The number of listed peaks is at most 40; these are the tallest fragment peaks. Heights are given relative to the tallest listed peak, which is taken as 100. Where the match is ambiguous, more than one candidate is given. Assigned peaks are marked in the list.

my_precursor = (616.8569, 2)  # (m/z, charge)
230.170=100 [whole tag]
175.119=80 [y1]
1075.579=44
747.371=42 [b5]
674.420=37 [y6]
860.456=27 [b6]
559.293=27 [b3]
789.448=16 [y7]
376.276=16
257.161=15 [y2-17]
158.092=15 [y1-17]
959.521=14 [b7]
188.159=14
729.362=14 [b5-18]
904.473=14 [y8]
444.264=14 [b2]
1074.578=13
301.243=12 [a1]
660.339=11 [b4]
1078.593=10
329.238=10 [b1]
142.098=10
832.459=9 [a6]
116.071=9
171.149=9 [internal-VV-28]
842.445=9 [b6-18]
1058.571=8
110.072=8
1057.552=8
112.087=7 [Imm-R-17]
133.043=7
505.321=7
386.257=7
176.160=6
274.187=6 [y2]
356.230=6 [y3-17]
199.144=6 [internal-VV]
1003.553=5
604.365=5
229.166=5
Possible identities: {"[TMT6plex]-VDDTSIVVR": "99%"}
Mods: a TMT 6/10/11-plex tag on the N-terminus; Elemental formula: C50[13C]4H94N13[15N]O18; Bonds covered: 8 of 8; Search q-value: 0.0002; Source protein: Fibronectin (FN1, Q28275); Taxon: Canis lupus; Measured neutral mass: 1231.699 Da; Order not shown by the fragments: none

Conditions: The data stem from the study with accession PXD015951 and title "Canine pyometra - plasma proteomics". Organism of origin: Canis lupus familiaris. Sample conditions: material: blood plasma. Protease: trypsin. Instrument = Q Exactive Plus.